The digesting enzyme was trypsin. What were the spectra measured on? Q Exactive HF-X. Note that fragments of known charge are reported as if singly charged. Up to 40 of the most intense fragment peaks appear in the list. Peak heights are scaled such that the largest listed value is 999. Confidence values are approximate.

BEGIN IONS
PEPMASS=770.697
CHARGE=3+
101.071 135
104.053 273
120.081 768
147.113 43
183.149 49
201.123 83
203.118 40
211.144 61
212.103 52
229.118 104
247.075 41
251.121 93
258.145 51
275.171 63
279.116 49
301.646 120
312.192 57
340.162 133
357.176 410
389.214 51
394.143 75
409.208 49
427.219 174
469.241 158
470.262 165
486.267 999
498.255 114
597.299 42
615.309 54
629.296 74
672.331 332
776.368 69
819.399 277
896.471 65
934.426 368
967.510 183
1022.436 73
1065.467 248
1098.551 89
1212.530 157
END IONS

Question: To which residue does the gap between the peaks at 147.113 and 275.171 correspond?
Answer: Delta = 128.058; match: glutamine (Q) (residue mass 128.059).

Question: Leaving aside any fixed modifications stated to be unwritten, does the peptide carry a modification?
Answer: No modifications to list.

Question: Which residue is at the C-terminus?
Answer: K, lysine.

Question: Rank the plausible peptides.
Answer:
1) VEQLPLTDAMFMDFGEPNQK (confident)

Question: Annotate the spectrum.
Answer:
m/z 101.071: imm(Q)
m/z 104.053: imm(M)
m/z 120.081: imm(F)
m/z 147.113: y1
m/z 183.149: internal LP-CO
m/z 201.123: a2
m/z 211.144: internal LP
m/z 212.103: internal PN
m/z 229.118: b2
m/z 247.075: internal MD
m/z 251.121: internal MF-CO
m/z 258.145: y2-NH3
m/z 275.171: y2
m/z 279.116: internal MF
m/z 312.192: internal PLT
m/z 340.162: internal PNQ
m/z 357.176: b3
m/z 389.214: y3
m/z 394.143: internal FMD
m/z 427.219: internal PLTD
m/z 469.241: y4-NH3
m/z 470.262: b4
m/z 486.267: y4
m/z 498.255: internal PLTDA
m/z 597.299: y5-H2O
m/z 615.309: y5
m/z 629.296: internal PLTDAM
m/z 672.331: y6
m/z 819.399: y7
m/z 896.471: b8
m/z 934.426: y8
m/z 967.510: b9
m/z 1065.467: y9
m/z 1098.551: b10
m/z 1212.530: y10

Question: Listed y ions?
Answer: y1, y2, y3, y4, y5, y6, y7, y8, y9 and y10.